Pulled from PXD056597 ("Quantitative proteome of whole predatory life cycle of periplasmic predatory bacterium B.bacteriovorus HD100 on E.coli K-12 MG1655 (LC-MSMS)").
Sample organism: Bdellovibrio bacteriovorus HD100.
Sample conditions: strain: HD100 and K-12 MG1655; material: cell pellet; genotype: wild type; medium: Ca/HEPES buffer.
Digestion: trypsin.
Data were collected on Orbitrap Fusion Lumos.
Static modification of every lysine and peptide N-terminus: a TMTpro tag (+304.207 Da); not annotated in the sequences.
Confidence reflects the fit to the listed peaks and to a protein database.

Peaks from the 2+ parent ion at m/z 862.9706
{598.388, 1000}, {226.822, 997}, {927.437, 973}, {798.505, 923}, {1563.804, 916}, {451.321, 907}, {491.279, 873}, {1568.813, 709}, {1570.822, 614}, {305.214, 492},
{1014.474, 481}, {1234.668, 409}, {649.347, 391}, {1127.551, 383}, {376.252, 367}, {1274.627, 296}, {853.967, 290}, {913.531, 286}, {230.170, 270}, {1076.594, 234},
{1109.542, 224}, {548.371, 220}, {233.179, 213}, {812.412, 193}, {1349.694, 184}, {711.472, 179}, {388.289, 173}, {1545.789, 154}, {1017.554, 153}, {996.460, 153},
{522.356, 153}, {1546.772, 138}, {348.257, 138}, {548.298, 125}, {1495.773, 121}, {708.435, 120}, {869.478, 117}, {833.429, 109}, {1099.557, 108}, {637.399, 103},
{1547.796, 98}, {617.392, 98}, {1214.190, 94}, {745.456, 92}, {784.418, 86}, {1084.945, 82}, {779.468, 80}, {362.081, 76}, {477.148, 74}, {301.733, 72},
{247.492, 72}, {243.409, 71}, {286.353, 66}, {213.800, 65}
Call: ADGTYDSIFK [very strong, 99%]
Error: -0.7 ppm | Share of listed intensity explained: 61% | Bonds covered: 9 of 9 | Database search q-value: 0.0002 | Species: Bdellovibrio bacteriovorus | Precursor neutral mass: 1723.927 Da | Order not fixed by the main ion series: none
Marked peaks: {"y2": 598.39, "b6": 927.44, "y4": 798.51, "y1": 451.32, "b2": 491.28, "whole tag": 305.21, "b7": 1014.47, "y8": 1234.67, "b4": 649.35, "b8": 1127.55, "b1": 376.25, "b9": 1274.63, "parent-H2O^2": 853.97, "y5": 913.53, "y6": 1076.59, "b8-H2O": 1109.54, "b5": 812.41, "y9": 1349.69, "y3": 711.47, "b7-H2O": 996.46, "a1": 348.26, "b3": 548.30, "a8": 1099.56, "a5": 784.42}